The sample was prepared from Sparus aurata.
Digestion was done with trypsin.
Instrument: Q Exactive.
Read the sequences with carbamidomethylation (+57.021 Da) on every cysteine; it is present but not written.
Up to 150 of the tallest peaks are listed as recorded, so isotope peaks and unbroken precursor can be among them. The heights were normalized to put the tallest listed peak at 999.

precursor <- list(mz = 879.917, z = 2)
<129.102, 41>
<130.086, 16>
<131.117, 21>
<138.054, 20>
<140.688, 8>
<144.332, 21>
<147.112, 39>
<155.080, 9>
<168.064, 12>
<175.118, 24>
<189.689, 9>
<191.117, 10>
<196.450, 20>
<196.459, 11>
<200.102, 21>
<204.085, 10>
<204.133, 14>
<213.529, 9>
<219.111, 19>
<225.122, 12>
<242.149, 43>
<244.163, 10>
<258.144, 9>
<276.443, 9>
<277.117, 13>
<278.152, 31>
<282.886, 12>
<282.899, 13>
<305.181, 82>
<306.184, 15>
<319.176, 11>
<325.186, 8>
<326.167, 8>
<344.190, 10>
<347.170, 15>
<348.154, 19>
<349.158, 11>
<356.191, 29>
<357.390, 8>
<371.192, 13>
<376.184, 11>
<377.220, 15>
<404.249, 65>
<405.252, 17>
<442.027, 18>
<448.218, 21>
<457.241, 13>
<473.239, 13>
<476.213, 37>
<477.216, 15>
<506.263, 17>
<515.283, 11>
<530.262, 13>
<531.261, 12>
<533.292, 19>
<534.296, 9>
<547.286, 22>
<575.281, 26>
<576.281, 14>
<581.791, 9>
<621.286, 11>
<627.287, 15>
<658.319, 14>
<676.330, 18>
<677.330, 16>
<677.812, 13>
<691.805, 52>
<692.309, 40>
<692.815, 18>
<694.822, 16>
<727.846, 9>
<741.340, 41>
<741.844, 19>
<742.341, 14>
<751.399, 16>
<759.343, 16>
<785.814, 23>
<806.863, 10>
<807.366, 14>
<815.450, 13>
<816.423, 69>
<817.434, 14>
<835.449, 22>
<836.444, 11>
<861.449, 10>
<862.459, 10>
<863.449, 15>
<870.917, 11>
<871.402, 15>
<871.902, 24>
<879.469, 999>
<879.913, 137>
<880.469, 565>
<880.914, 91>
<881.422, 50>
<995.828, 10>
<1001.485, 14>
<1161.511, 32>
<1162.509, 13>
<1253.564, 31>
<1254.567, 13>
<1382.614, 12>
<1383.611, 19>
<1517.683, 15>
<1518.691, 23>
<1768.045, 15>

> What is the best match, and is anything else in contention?
LQENICSRHDEVMK
Probability: 0.99

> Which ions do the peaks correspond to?
  129.102 y1-H2O
  130.086 y1-NH3
  147.112 y1
  225.122 b2-NH3
  242.149 b2
  278.152 y2
  371.192 b3
  377.220 y3
  506.263 y4
  621.286 y5
  627.287 b10++
  691.805 b11++
  692.309 b11++ isotope
  692.815 b11++ 2nd isotope
  694.822 y11++
  741.340 b12++
  741.844 b12++ isotope
  742.341 b12++ 2nd isotope
  759.343 y12++
  806.863 b13++
  807.366 b13++ isotope
  870.917 prec-H2O++
  871.402 prec-NH3++
  871.902 prec-NH3++ isotope
  879.913 prec++
  1001.485 b8
  1161.511 y9
  1162.509 y9 isotope
  1253.564 b10
  1254.567 b10 isotope
  1382.614 b11
  1383.611 b11 isotope
  1517.683 y12
  1518.691 y12 isotope